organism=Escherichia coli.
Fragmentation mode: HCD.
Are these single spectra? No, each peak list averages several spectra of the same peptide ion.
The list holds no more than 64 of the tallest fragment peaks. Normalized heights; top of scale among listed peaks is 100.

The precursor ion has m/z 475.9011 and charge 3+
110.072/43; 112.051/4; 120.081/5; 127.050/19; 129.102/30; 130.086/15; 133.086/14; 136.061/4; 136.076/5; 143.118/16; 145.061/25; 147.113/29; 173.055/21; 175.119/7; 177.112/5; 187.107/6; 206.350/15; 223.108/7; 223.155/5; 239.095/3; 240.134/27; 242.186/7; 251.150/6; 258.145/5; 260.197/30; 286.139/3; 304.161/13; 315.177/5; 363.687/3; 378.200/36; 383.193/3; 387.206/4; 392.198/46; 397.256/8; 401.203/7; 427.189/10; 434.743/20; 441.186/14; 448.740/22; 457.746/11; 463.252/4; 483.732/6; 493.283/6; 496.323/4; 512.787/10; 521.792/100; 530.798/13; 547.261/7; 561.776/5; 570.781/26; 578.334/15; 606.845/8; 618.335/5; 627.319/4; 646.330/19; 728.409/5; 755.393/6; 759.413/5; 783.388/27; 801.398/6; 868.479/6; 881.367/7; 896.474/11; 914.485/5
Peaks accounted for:
imm. H: 110.072
y1-H2O: 129.102
y1-NH3: 130.086
imm. Y: 136.076
a2: 145.061
y1: 147.113
b2: 173.055
int. HI-CO: 223.155
y2-H2O: 242.186
int. HI: 251.150
a3: 258.145
y2: 260.197
b3: 286.139
int. GTR: 315.177
y3: 397.256
y8-H3PO4²⁺: 493.283
y4: 496.323
y9-H3PO4²⁺: 521.792
y9-H2O²⁺: 561.776
y9²⁺: 570.781
y10-H3PO4²⁺: 578.334
y11-H3PO4²⁺: 606.845
y10²⁺: 627.319
y6-H3PO4: 728.409
Leading candidate: DGLGTRYS(ph)VHIK
Confidence: leaning, 75%
Lower-ranked matches: DGLGT(ph)RYSVHIK - doubtful, 25%
Same sequence; the site is what is uncertain.